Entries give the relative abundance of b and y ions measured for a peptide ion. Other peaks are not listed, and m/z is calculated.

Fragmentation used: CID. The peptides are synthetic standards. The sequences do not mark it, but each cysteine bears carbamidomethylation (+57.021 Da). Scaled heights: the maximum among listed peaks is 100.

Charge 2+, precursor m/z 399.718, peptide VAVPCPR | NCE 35
529.2551,100%(y4) 270.1812,47%(b3) 314.6654,30%(y5 2+) 171.1128,17%(b2) 628.3235,14%(y5) 265.1312,12%(y4 2+)
699.3607,1%(y6) 272.1717,1%(y2) 350.1840,1%(y6 2+) 367.2340,1%(b4) 432.2024,1%(y3) 527.2646,1%(b5)
175.1190,1%(y1) 624.3174,1%(b6)

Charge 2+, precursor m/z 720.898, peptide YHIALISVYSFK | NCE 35
1140.6664,100%(y10) 1027.5823,91%(y9) 301.1295,79%(b2) 414.2136,61%(b3) 711.4188,57%(b6) 843.4611,40%(y7)
598.3348,37%(b5) 730.3770,32%(y6) 956.5452,31%(y8) 639.3663,23%(y11 2+) 485.2507,15%(b4) 643.3450,14%(y5)
544.2766,13%(y4) 798.4509,10%(b7) 1060.5826,10%(b9) 381.2133,9%(y3) 897.5193,8%(b8) 574.3110,4%(b10 2+)
1147.6146,3%(b10) 1294.6830,3%(b11) 514.2947,3%(y9 2+) 294.1812,3%(y2) 1277.7252,2%(y11) 449.2633,1%(b8 2+)
478.7762,1%(y8 2+) 356.2130,1%(b6 2+)

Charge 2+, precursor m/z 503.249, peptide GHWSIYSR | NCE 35
811.4097,100%(y6) 625.3304,57%(y5) 195.0876,40%(b2) 381.1670,29%(b3) 425.2143,12%(y3) 538.2984,8%(y4)
474.7379,8%(y7 2+) 468.1990,4%(b4) 581.2831,2%(b5) 262.1510,2%(y2) 744.3464,2%(b6) 831.3784,1%(b7)
175.1190,1%(y1) 406.2085,1%(y6 2+) 372.6768,1%(b6 2+) 416.1928,1%(b7 2+) 313.1689,1%(y5 2+)

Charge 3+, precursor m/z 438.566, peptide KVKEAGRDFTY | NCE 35
566.8091,100%(b10 2+) 182.0812,67%(y1) 593.2986,34%(y10 2+) 283.1288,10%(y2) 385.2376,2%(b7 2+) 758.3468,2%(y6)
485.3082,2%(b4) 228.1707,2%(b2) 356.2656,1%(b3) 829.3839,1%(y7) 278.6763,1%(b5 2+) 958.4265,1%(y8)
415.1956,1%(y7 2+) 243.1577,1%(b4 2+) 479.7169,1%(y8 2+) 701.3253,1%(y5) 307.1870,1%(b6 2+) 613.3668,1%(b6)
884.4948,1%(b8) 769.4679,1%(b7) 1031.5632,1%(b9) 1086.5215,1%(y9) 178.6364,1%(b3 2+)

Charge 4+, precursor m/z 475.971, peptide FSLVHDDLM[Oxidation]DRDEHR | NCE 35
485.5408,100%(y11 3+) 659.2780,51%(y10 2+) 727.8075,40%(y11 2+) 235.1077,27%(b2) 312.1779,20%(y2) 601.7646,16%(y9 2+)
544.2511,14%(y8 2+) 777.3417,11%(y12 2+) 576.2545,9%(b14 3+) 487.5540,8%(b12 3+) 487.7091,8%(y7 2+) 356.6779,8%(y5 2+)
292.6632,6%(b5 2+) 350.1767,6%(b6 2+) 441.2205,6%(y3) 795.3486,5%(b13 2+) 175.1190,4%(y1) 464.2322,4%(b8 2+)
407.6901,3%(b7 2+) 363.1698,3%(y8 3+) 439.8545,3%(y10 3+) 595.2634,2%(b10 2+) 414.1914,2%(y6 2+) 730.8274,2%(b12 2+)
447.2602,2%(b4) 814.3730,1%(b7) 348.1918,1%(b3) 712.3485,1%(y5) 221.1139,1%(y3 2+) 584.3191,1%(b5)
449.2117,1%(b11 3+) 401.5121,1%(y9 3+) 156.5926,1%(y2 2+) 927.4570,1%(b8) 238.1210,1%(y5 3+) 877.3997,1%(y14 2+)
699.3461,1%(b6) 278.6273,1%(y4 2+) 186.0873,1%(y4 3+) 325.4751,1%(y7 3+) 673.3139,1%(b11 2+) 833.8837,1%(y13 2+)
276.4633,1%(y6 3+) 827.3754,1%(y6) 1087.4949,1%(y8)

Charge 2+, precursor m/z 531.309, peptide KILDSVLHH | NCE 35
906.5407,100%(b8) 820.4312,98%(y7) 592.3202,52%(y5) 933.5153,49%(y8) 470.2973,42%(b4) 707.3471,37%(y6)
156.0768,30%(y1) 769.4818,21%(b7) 467.2613,19%(y8 2+) 406.2197,13%(y3) 505.2881,11%(y4) 453.7740,11%(b8 2+)
242.1863,10%(b2) 656.3978,9%(b6) 355.2704,9%(b3) 293.1357,9%(y2) 557.3293,3%(b5) 410.7192,3%(y7 2+)
253.1477,1%(y4 2+) 385.2445,1%(b7 2+) 354.1772,1%(y6 2+) 279.1683,1%(b5 2+) 296.6637,1%(y5 2+)

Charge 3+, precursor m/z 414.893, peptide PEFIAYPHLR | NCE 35
522.3147,100%(y4) 261.6610,87%(y4 2+) 508.7874,76%(y8 2+) 558.2922,50%(b5) 227.1026,29%(b2) 756.4152,27%(y6)
425.2619,23%(y3) 721.3555,18%(b6) 573.3087,17%(y9 2+) 435.2532,14%(y7 2+) 378.7112,12%(y6 2+) 685.3780,12%(y5)
288.2030,12%(y2) 343.1927,12%(y5 2+) 213.1346,11%(y3 2+) 374.1711,11%(b3) 487.2551,7%(b4) 175.1190,6%(y1)
478.2372,5%(b8 2+) 534.7793,1%(b9 2+) 869.4992,1%(y7) 818.4083,1%(b7) 144.6051,1%(y2 2+) 955.4672,1%(b8)